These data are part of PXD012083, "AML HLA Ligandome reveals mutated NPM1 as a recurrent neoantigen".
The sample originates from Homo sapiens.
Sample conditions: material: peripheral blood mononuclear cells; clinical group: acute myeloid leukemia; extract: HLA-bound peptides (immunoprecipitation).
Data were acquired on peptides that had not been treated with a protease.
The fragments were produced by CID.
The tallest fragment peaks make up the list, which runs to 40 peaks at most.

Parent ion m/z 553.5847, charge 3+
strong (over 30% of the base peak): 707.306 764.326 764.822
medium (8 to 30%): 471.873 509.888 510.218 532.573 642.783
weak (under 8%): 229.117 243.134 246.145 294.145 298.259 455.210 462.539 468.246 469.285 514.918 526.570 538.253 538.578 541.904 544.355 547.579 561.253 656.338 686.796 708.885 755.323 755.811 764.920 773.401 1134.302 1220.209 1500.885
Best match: SAKNQGAHDPDYENI, strong, 90%
Mods: none | Intensity explained: 73% | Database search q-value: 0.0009 | Organism: Homo sapiens | Order not shown by the fragments: S1-K3, N4-D9, P10-D11
Interpreted peaks: y2 (246.15) | y4 (538.25) | y12(2+) (686.80) | b9(2+) (455.21) | b11(2+) (561.25) | b12(2+) (642.78) | b13(2+) (707.31) | b14(2+) (764.33) | y2-NH3 (229.12) | b14-H2O(2+) (755.32) | b14-NH3(2+) (755.81) | p-H2O(3+) (547.58) | b14(2+) isotope (764.82)